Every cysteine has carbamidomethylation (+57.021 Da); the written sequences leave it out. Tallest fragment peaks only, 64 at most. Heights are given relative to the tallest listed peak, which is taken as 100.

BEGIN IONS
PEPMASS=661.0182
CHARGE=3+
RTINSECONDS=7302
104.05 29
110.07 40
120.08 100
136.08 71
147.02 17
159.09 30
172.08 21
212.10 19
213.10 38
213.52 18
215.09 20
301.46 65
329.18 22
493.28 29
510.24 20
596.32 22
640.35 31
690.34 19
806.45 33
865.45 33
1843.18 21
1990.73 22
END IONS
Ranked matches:
1. IIHEFPQYFPLGVVQHG, 90%
PTMs: none
Molecular formula: C96H137N23O23
Theoretical neutral mass: 1980.0258 Da
Intensity explained: 58%
From protein: Replication protein A 14 kDa subunit (RPA3, A0A4X1TQY7)
Location: 105-121
Observed mass: 1980.033 Da
Residues whose order the peaks leave open: I1-E4, P6-Q7, Y8-F9, P10-L11, G12-Q15, H16-G17
Assignments:
120.08 imm. F
136.08 imm. Y
110.07 imm. H
213.10 y2
806.45 y8
865.45 b7
640.35 b5
493.28 b4
596.32 y6
212.10 y4-NH3++

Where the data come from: The sample was taken from Sus scrofa domesticus. Cleaved with trypsin. MS/MS on Q Exactive HF, fragmentation by HCD.